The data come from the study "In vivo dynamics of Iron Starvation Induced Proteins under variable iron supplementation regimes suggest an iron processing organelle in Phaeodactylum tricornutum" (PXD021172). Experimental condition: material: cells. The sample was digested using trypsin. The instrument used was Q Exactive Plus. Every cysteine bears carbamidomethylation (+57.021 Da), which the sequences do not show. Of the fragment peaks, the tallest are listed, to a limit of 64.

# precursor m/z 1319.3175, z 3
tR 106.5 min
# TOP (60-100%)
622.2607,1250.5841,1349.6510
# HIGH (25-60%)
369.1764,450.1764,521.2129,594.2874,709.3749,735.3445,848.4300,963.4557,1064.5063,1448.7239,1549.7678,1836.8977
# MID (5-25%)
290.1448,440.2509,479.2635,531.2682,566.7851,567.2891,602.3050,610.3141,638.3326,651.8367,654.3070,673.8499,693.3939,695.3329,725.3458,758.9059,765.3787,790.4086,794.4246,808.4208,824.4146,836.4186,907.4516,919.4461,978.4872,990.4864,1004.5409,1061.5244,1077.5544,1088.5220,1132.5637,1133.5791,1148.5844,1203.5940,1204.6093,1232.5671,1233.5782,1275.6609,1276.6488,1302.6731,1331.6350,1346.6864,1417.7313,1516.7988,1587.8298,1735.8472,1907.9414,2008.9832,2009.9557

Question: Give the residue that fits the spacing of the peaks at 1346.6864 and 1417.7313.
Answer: The step is 71.0449; alanine (A) has residue mass 71.0371 and matches it.

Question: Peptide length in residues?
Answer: A total of 38 residues.

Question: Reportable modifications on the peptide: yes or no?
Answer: No modifications to list.

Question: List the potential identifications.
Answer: {"ITPQPGVDPVEAAAAVAGESSTATWTVVWTDLLTACDR": "high, 99%"}

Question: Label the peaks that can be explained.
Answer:
ion	m/z
y2	290.1448
int(PGVD)	369.1764
b4	440.2509
y3	450.1764
int(PQPGV)	479.2635
y4	521.2129
int(PQPGVD)	594.2874
y5	622.2607
b7	693.3939
y6	735.3445
b8-H2O	790.4086
b8	808.4208
y7	848.4300
y8	963.4557
b10	1004.5409
y9	1064.5063
b11	1133.5791
y10-H2O	1232.5671
y10-H2O 13C	1233.5782
y10	1250.5841
b13	1275.6609
y11-H2O	1331.6350
b14	1346.6864
y11	1349.6510
b15	1417.7313
y12	1448.7239
b16	1516.7988
y13	1549.7678
b17	1587.8298
y14	1735.8472
y15	1836.8977
y16	1907.9414
y17	2008.9832

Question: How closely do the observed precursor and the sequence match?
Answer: The computed m/z is 1319.3176; the error is therefore -0.1 ppm.

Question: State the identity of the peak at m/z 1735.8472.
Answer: The ion y14 accounts for m/z 1735.8472: the last 14 residues (WTVVWTDLLTACDR), charge 1+.